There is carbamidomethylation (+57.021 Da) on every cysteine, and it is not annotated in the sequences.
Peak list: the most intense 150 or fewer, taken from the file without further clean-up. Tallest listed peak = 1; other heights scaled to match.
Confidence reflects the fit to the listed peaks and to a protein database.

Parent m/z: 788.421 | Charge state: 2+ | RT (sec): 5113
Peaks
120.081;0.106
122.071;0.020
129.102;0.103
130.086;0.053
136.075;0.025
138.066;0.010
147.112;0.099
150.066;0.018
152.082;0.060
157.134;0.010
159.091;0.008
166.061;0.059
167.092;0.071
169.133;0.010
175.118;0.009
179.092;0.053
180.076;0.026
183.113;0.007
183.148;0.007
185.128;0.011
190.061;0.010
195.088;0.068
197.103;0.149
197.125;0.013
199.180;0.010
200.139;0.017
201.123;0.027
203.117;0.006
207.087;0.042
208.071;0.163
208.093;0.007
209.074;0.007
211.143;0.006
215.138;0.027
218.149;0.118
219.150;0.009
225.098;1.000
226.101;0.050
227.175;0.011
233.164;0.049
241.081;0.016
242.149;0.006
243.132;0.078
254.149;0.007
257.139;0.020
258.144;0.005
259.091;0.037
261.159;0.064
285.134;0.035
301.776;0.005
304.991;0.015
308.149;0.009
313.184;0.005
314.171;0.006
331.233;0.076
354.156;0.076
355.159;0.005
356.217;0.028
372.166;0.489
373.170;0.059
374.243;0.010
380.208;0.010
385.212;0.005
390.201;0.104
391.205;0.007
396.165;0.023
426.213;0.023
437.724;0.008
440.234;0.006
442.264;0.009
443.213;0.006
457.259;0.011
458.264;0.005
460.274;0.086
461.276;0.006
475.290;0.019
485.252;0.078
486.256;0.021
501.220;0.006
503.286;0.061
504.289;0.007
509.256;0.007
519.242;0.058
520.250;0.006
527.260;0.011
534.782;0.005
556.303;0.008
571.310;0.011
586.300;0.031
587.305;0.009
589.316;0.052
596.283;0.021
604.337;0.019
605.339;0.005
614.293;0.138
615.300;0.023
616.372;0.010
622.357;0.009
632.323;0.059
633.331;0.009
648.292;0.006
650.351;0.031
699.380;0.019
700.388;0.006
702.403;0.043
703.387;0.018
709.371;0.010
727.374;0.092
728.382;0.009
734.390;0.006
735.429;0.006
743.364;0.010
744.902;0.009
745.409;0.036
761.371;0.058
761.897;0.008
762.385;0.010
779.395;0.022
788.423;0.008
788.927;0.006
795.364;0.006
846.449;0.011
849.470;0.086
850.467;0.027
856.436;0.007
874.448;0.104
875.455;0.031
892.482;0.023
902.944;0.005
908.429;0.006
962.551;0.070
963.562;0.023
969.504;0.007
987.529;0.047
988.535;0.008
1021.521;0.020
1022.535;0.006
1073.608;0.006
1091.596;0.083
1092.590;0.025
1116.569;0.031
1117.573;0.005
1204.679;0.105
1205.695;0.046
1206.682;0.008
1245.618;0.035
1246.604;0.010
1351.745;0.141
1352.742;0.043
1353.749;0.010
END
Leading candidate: SHFLEIFLEELAK
Confidence: 99%
Modifications: none
Elemental formula: C75H114N16O21
Monoisotopic mass: 1574.8344 Da
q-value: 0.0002
Protein: Ribosomal RNA processing protein 1 homolog A (Rrp1, P56183)
Taxon: Mus musculus
Peak annotations:
225.098 b2
372.166 b3
197.103 a2
1351.745 y11
614.293 b5
218.149 y2
120.081 immonium F
1204.679 y10
390.201 internal FLE
874.448 b7
129.102 y1-H2O
147.112 y1
727.374 b6
849.470 y7
460.274 y4
1091.596 y9
485.252 b4
243.132 internal LE
354.156 b3-H2O
331.233 y3
962.551 y8
261.159 internal FL
503.286 internal FLEI
373.170 b3 iso1
519.242 internal FLEE
130.086 y1-NH3
589.316 y5
226.101 b2 iso1
233.164 internal FL-CO
987.529 b8
702.403 y6
1352.742 y11 iso1
207.087 b2-H2O
259.091 internal EE
285.134 internal HF
1245.618 b10
1116.569 b9
875.455 b7 iso1
586.300 a5
356.217 internal LEI
850.467 y7 iso1
215.138 internal LE-CO
201.123 y2-NH3
1092.590 y9 iso1
615.300 b5 iso1
963.562 y8 iso1
486.256 b4 iso1
596.283 b5-H2O
257.139 internal HF-CO
699.380 a6
200.139 y2-H2O
241.081 internal EE-H2O
185.128 internal LA
527.260 internal HFLE
846.449 a7
571.310 y5-H2O
709.371 b6-H2O
374.243 internal IFL
157.134 internal LA-CO
1353.749 y11 iso2
442.264 y4-H2O
587.305 a5 iso1
728.382 b6 iso1
744.902 y12++
437.724 b7++
788.423 parent++
988.535 b8 iso1
856.436 b7-H2O
208.093 b2-H2O iso1
391.205 internal FLE iso1
504.289 internal FLEI iso1
788.927 parent++ iso1
443.213 internal EELA
314.171 internal ELA
461.276 y4 iso1
520.250 internal FLEE iso1
700.388 a6 iso1
258.144 internal HF-CO iso1
355.159 b3-H2O iso1
1117.573 b9 iso1

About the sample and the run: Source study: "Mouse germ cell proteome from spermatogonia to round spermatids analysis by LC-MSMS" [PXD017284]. Species: Mus musculus. Recorded for this sample: material: male germ cells; fraction: fraction 4. Digest: trypsin. Spectra were recorded on Q Exactive HF using HCD fragmentation.